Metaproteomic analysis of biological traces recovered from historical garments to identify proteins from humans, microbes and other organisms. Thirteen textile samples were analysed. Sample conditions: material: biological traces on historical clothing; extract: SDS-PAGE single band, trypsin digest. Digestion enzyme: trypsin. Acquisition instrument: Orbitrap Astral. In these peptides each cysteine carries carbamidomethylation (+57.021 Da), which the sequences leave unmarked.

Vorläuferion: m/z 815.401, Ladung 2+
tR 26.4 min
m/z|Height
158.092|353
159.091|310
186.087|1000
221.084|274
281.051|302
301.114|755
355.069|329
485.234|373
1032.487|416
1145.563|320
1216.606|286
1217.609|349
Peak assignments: b2+ = 186.09, b3+ = 301.11, y9+ = 1032.49, b5+ = 485.23, a2+ = 158.09, y11+ M+1 = 1217.61, y10+ = 1145.56, y11+ = 1216.61
Candidate sequences:
  NADLALNEDVEDLAK [good]
Mods: none; Theoretical neutral mass: 1628.7893 Da; Cleavages seen: 5 of 14; Order not fixed by the main ion series: N1-A2, N7-K15